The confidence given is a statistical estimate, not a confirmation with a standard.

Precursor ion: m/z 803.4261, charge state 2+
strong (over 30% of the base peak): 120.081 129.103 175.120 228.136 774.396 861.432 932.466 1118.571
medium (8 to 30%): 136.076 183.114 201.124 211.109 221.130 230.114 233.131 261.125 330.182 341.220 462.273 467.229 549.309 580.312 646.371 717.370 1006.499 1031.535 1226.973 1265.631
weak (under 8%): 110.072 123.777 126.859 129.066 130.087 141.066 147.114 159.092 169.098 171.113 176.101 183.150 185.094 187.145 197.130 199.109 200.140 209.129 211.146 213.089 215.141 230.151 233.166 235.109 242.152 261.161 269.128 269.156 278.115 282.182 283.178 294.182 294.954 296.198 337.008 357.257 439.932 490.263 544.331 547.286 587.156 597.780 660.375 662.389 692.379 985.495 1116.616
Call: INIFSVASGHLYER (moderate, 70%); or LNIFSVASGHLYER (very weak, 30%)
Mass alone cannot separate the I and L versions.
Precursor neutral mass: 1604.838 Da
Fragment matches, assuming the first:
y1: 175.120
y3: 467.229
y4: 580.312
y5: 717.370
y6: 774.396
y7: 861.432
y8: 932.466
y9: 1031.535
y10: 1118.571
y11: 1265.631
b2: 228.136
b3: 341.220
b2-NH3: 211.109
a2: 200.140
internal VA: 171.113
internal IF-CO: 233.166
internal FS: 235.109
internal IF: 261.161
immonium H: 110.072
immonium F: 120.081
immonium Y: 136.076

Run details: Taxon: Homo sapiens. Which fragmentation method? HCD.